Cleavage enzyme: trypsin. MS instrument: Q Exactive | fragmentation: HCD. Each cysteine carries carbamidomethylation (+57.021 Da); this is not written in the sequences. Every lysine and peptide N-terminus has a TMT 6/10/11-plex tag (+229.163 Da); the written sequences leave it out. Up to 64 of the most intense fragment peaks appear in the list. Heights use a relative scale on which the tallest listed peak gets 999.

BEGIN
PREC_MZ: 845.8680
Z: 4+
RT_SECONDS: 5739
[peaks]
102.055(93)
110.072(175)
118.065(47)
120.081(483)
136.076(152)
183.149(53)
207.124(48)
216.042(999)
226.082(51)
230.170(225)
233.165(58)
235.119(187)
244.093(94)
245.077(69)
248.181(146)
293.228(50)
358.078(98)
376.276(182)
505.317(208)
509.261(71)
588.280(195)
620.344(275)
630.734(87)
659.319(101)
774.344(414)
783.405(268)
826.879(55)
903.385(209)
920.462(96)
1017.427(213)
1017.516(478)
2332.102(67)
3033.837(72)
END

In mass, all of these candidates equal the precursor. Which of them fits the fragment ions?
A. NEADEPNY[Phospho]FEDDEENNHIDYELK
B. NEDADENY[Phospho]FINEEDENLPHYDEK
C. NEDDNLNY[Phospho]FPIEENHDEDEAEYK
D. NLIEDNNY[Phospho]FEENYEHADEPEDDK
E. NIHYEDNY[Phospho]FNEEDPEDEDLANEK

B

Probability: 0.99
Peak annotations: 216.042: Imm-Y(ph), 120.081: Imm-F, 1017.516: y(6), 774.344: b(5), 620.344: y(3), 783.405: y(4), 230.170: cleaved tag, 1017.427: b(7), 903.385: b(6), 505.317: y(2), 588.280: b(3), 235.119: int(PH), 376.276: y(1), 110.072: Imm-H, 136.076: Imm-Y, 659.319: b(4), 358.078: int(NY[Phospho]), 920.462: y(5), 244.093: int(EN), 102.055: Imm-E, 509.261: y(6)++, 245.077: int(ED), 226.082: int(EN-H2O), 207.124: int(PH-CO)